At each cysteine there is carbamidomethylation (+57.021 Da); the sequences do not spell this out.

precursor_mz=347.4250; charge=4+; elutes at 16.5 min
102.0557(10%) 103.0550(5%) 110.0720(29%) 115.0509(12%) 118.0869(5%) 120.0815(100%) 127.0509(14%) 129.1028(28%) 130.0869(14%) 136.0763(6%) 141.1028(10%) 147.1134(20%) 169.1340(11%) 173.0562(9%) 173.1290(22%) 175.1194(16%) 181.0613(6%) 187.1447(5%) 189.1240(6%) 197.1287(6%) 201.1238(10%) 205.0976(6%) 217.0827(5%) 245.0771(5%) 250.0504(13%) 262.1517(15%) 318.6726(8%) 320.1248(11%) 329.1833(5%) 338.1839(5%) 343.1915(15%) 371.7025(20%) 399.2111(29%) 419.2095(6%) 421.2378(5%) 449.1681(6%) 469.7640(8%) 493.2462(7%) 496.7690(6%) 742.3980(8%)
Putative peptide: FGDEPVTK[GG]HSR, 0.99
Molecular formula: C59H91N19O20
Theoretical neutral mass: 1385.6688 Da
Precursor mass error: +1.5 ppm
Protein: Acetyl-coenzyme A synthetase, cytoplasmic (ACSS2, Q9NR19)
Organism: Homo sapiens
Assignments:
y1: 175.1194
y2: 262.1517
y3: 399.2111
y5: 742.3980
y5^2+: 371.7025
y6^2+: 421.2378
y7^2+: 469.7640
b2: 205.0976
b3: 320.1248
b4: 449.1681
PV-CO internal: 169.1340
GD internal: 173.0562
VT-CO internal: 173.1290
PV internal: 197.1287
VT internal: 201.1238
DE-CO internal: 217.0827
DE internal: 245.0771
immonium E: 102.0557
immonium H: 110.0720
immonium F: 120.0815

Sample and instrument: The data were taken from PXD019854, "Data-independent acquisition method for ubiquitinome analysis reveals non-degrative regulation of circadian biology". The sample comes from Homo sapiens. Experimental condition: strain: U2OS; material: cells; treatment: MG132 (proteasome inhibitor); dose: 10 µM; time: 4 h; medium: DMEM with 10% fetal bovine serum; extract: diGly (K-ε-GG) antibody enrichment; fraction: pool P2. Proteins were digested with trypsin. Spectra were recorded on Q Exactive using HCD fragmentation.